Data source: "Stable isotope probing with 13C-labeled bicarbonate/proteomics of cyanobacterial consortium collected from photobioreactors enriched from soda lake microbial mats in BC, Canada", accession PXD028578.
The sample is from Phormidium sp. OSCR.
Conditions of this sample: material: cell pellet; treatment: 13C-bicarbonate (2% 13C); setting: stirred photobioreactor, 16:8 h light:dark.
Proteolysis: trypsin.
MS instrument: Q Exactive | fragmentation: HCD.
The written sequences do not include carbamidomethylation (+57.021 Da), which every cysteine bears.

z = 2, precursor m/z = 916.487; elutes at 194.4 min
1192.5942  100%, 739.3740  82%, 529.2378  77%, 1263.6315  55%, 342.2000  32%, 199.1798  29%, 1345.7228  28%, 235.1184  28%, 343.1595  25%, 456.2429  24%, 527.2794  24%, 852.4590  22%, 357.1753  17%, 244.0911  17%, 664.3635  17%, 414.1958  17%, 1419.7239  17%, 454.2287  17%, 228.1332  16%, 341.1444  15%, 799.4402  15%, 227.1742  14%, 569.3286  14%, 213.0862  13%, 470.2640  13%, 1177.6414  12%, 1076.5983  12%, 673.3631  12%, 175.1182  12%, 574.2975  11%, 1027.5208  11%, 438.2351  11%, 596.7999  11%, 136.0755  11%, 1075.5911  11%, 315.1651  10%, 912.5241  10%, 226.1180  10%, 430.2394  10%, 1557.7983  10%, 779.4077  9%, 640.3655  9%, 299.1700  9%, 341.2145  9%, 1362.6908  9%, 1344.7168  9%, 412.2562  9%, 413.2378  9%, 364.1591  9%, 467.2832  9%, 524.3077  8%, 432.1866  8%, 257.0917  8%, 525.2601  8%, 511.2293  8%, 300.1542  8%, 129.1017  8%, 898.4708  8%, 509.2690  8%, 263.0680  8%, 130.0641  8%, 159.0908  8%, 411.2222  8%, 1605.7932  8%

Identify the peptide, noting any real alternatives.
LLDAGVAPQDIPLPHEF
How sure: 0.99

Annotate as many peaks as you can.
[(199.1798, "a2"), (226.1180, "int(PQ)"), (227.1742, "b2"), (228.1332, "int(AGV)"), (235.1184, "int(PH)"), (244.0911, "int(QD)"), (299.1700, "int(AGVA)"), (300.1542, "int(LDA)"), (341.1444, "int(PQD)"), (342.2000, "b3"), (343.1595, "int(DAGV)"), (357.1753, "int(QDI)"), (364.1591, "int(PHE)"), (413.2378, "b4"), (432.1866, "y3"), (454.2287, "int(PQDI)"), (470.2640, "b5"), (511.2293, "y4-18"), (529.2378, "y4"), (569.3286, "b6"), (574.2975, "int(PLPHE)"), (596.7999, "y10(2+)"), (640.3655, "b7"), (664.3635, "int(PQDIPL)"), (739.3740, "y6"), (852.4590, "y7"), (1192.5942, "y10"), (1263.6315, "y11"), (1362.6908, "y12"), (1419.7239, "y13"), (1605.7932, "y15")]

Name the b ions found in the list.
b2, b3, b4, b5, b6 and b7.

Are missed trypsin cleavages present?
None present.

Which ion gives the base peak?
At m/z 1192.5942: y10, corresponding to the last 10 residues (PQDIPLPHEF), charge 1+.